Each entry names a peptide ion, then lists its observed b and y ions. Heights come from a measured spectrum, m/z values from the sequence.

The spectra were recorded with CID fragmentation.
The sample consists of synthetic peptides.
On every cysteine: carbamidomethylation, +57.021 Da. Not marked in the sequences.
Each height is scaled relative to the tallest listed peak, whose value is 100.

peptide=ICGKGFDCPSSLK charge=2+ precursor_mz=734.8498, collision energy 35
  260.197 [3] y2+
  274.122 [13] b2+
  331.143 [5] b3+
  346.176 [6] y6++
  347.229 [4] y3+
  403.689 [2] y7++
  434.261 [5] y4+
  459.238 [9] b4+
  505.734 [6] y9++
  516.260 [5] b5+
  518.223 [2] b9++
  531.314 [21] y5+
  561.739 [1] b10++
  569.782 [5] y10++
  598.292 [34] y11++
  605.255 [8] b11++
  661.797 [13] b12++
  663.328 [12] b6+
  678.308 [71] y12++
  691.344 [100] y6+
  778.355 [77] b7+
  806.371 [21] y7+
  938.386 [12] b8+
  953.440 [17] y8+
  1010.461 [94] y9+
  1035.439 [1] b9+
  1122.471 [4] b10+
  1138.556 [6] y10+
  1195.578 [41] y11+
  1209.503 [5] b11+
  1322.587 [12] b12+

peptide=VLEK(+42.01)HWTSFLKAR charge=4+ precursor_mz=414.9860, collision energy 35
  213.160 [9] b2+
  317.705 [1] y5++
  325.187 [1] b5++
  336.859 [1] y8+++
  361.221 [1] y6++
  374.251 [2] y3+
  382.545 [2] y9+++
  439.247 [15] y10+++
  482.261 [99] y11+++
  487.335 [1] y4+
  504.785 [7] y8++
  519.956 [100] y12+++
  573.314 [5] y9++
  658.367 [2] y10++

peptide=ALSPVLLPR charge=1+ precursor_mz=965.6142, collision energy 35
  272.172 [6] y2+
  369.213 [10] b4+
  385.256 [20] y3+
  468.282 [36] b5+
  498.340 [26] y4+
  581.366 [88] b6+
  597.408 [6] y5+
  694.461 [100] y6+
  781.493 [16] y7+
  791.503 [6] b8+
  894.577 [6] y8+